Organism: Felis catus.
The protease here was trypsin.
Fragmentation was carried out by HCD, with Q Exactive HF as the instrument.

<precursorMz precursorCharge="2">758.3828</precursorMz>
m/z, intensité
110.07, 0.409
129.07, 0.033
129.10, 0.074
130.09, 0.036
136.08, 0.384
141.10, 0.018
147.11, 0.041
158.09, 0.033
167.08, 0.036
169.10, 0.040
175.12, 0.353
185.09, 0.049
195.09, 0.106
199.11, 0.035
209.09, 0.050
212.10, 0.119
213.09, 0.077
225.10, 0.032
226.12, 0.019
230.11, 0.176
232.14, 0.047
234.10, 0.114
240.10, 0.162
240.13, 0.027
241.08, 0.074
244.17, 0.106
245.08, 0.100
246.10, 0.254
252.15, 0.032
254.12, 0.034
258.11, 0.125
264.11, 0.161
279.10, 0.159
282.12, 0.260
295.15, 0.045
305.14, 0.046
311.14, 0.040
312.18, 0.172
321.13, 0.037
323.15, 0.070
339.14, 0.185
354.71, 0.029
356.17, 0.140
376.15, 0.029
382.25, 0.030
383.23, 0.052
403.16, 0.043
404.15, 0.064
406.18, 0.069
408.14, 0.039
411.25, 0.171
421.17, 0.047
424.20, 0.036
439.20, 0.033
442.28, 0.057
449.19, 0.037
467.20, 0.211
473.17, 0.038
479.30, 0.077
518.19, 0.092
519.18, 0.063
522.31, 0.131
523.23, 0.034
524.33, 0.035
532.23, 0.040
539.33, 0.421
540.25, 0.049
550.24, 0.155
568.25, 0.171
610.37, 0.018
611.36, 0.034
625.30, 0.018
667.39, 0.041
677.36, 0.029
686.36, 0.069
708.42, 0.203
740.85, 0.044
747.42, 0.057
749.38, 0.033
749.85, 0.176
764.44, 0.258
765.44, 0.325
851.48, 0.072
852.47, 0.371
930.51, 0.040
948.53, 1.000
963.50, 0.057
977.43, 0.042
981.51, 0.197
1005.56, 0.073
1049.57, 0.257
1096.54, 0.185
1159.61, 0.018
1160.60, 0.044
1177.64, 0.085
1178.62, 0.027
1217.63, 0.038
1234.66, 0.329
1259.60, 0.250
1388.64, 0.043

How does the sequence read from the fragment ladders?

With a charge of 2+, the precursor at m/z 758.3828 amounts to 1514.751 Da as a neutral molecule.

y-ion ladder, read starting at the C-terminus, from H2O plus a proton (19.018):
y1 175.12: +156.10 = R
y2 232.14: +57.02 = G
y4 442.28: +210.14 = possibly L/I + P (order not shown)
y5 539.33: +97.05 = P
y6 610.37: +71.04 = A
y7 667.39: +57.02 = G
y8 764.44: +97.05 = P
y9 851.48: +87.04 = S
y10 948.53: +97.05 = P
y11 1049.57: +101.04 = T
y12 1177.64: +128.07 = Q
y13 1234.66: +57.02 = G
Taking the last y ion from MH+ leaves 281.10 = residues not identified by this step

Take a proton (1.007) as the start and read the b series from the N-terminus:
b(n) 282.12: +281.11 = residues not identified by this step
b(n) 339.14: +57.02 = G
b(n) 467.20: +128.06 = Q
b(n) 568.25: +101.05 = T
b(n) 977.43: +409.18 = residues not identified by this step

Together the steps give <281.11>GQTPSPGAP<210.14>GR, with each open stretch written as its mass.

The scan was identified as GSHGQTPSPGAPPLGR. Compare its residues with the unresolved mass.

GSH weighs 281.112, for the gap of 281.11.
PL weighs 210.137, for the gap of 210.14.
Whole peptide: calculated 1514.759 Da, measured 1514.751.

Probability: 0.99
Assignments:
m/z 110.07: imm. H
m/z 129.07: GA internal
m/z 141.10: AP-CO internal
m/z 158.09: y(1)-NH3
m/z 167.08: PS-H2O internal
m/z 169.10: AP internal
m/z 175.12: y(1)
m/z 185.09: PS internal
m/z 199.11: TP internal
m/z 212.10: QT-H2O internal
m/z 225.10: SH internal
m/z 226.12: PGA internal
m/z 230.11: QT internal
m/z 232.14: y(2)
m/z 254.12: a(3)
m/z 264.11: b(3)-H2O
m/z 282.12: b(3)
m/z 311.14: a(4)
m/z 321.13: b(4)-H2O
m/z 323.15: HGQ internal
m/z 339.14: b(4)
m/z 439.20: a(5)
m/z 442.28: y(4)
m/z 449.19: b(5)-H2O
m/z 467.20: b(5)
m/z 522.31: y(5)-NH3
m/z 539.33: y(5)
m/z 540.25: a(6)
m/z 550.24: b(6)-H2O
m/z 568.25: b(6)
m/z 610.37: y(6)
m/z 667.39: y(7)
m/z 677.36: y(14)-H2O++
m/z 686.36: y(14)++
m/z 747.42: y(8)-NH3
m/z 749.38: parent-H2O++
m/z 764.44: y(8)
m/z 851.48: y(9)
m/z 930.51: y(10)-H2O
m/z 948.53: y(10)
m/z 977.43: b(11)
m/z 1049.57: y(11)
m/z 1160.60: y(12)-NH3
m/z 1177.64: y(12)
m/z 1217.63: y(13)-NH3
m/z 1234.66: y(13)
Probable second peptide in the scan: QEYDESGPSIVHR [z=2] - b(2) 258.11, y(2) 312.18, y(3) 411.25, b(3) 421.17, y(4) 524.33, y(5) 611.36, y(6) 708.42, y(7) 765.44, y(8) 852.47, y(9) 981.51, y(10) 1096.54, y(11) 1259.60, y(12) 1388.64